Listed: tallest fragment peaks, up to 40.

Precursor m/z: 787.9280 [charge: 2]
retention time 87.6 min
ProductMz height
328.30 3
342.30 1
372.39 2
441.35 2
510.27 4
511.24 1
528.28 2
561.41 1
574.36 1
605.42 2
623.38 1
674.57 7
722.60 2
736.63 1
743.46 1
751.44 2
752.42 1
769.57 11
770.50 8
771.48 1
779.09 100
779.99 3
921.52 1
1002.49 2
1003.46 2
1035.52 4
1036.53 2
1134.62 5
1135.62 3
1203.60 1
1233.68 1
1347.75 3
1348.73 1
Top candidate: NINVVNSFLSDPKK [99%]
Theoretical neutral mass: 1573.8464 Da
Mass error: -3.1 ppm
Backbone bonds with an ion: 5 of 13
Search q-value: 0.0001
Measured neutral mass: 1573.841 Da
Stretches of unproven order: N1-I2, N3-V4, N6-L9, S10-D11, P12-K14
Peak annotations:
- y3 +PKK, 372.39
- y5 +SD, 574.36
- y9, 1035.52
- y10 +V, 1134.62
- y12 +NV, 1347.75
- y12++, 674.57
- b11, 1203.60
- precursor-H2O++, 779.09
- y9 isotope, 1036.53
- y10 isotope, 1135.62
- y12 isotope, 1348.73

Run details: Species sampled: Magallana gigas. Recorded for this sample: material: gill mitochondria; extract: phosphoprotein-enriched mitochondrial proteins. The proteins underwent trypsin digestion. Fragmentation used: CID. Fragment tolerance: 0.5 m/z.